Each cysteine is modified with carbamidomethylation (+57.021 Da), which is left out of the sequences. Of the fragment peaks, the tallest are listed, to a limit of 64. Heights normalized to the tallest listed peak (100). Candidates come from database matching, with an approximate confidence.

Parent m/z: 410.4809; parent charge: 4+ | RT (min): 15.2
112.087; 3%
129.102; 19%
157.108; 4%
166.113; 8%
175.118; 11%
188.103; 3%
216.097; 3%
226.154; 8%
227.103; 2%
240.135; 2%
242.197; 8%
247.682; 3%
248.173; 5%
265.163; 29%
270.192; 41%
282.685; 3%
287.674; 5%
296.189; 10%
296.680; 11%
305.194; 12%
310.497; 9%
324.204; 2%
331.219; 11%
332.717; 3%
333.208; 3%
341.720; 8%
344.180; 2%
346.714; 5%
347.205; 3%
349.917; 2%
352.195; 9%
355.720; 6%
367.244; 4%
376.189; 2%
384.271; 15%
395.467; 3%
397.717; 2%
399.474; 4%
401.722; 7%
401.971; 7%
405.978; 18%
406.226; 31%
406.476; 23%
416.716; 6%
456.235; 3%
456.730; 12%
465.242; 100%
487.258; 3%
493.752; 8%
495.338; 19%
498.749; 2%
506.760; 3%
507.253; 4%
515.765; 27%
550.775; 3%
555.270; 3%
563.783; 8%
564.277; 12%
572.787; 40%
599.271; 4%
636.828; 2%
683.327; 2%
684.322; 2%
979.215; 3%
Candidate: RLPKNTPEEKDRR (0.99)
PTMs: none
Elemental formula: C68H119N25O22
Calculated mass: 1637.8962 Da
Precursor error: -1.0 ppm
Bonds covered: 10 of 12
Protein match: Formimidoyltransferase-cyclodeaminase (FTCD, O95954)
Protein positions: 424-436
Protein's organism: Homo sapiens
Precursor neutral mass: 1637.894 Da
Residues the ladder does not order: R1-L2, K10-D11
Labelled peaks: immonium R-NH3 (112.087) | y1-H2O+ (157.108) | y2++ (166.113) | y1+ (175.118) | NT-CO internal (188.103) | NT internal (216.097) | PK internal (226.154) | PE internal (227.103) | a2+ (242.197) | b4++ (248.173) | b2+ (270.192) | y4++ (287.674) | b5-H2O++ (296.189) | b5-NH3++ (296.680) | b5++ (305.194) | y7+++ (310.497) | y2+ (331.219) | y8+++ (344.180) | b6-H2O++ (346.714) | b6-NH3++ (347.205) | y5++ (352.195) | b6++ (355.720) | b3+ (367.244) | parent-H2O++++ (405.978) | parent-NH3++++ (406.226) | parent-NH3++++ isotope (406.476) | y6++ (416.716) | y7-H2O++ (456.235) | y7-NH3++ (456.730) | y7++ (465.242) | b4+ (495.338) | y8-H2O++ (506.760) | y8-NH3++ (507.253) | y8++ (515.765) | y9-H2O++ (563.783) | y9-NH3++ (564.277) | y9++ (572.787) | y10++ (636.828)

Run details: The biological material was derived from Homo sapiens. Frag. method: HCD.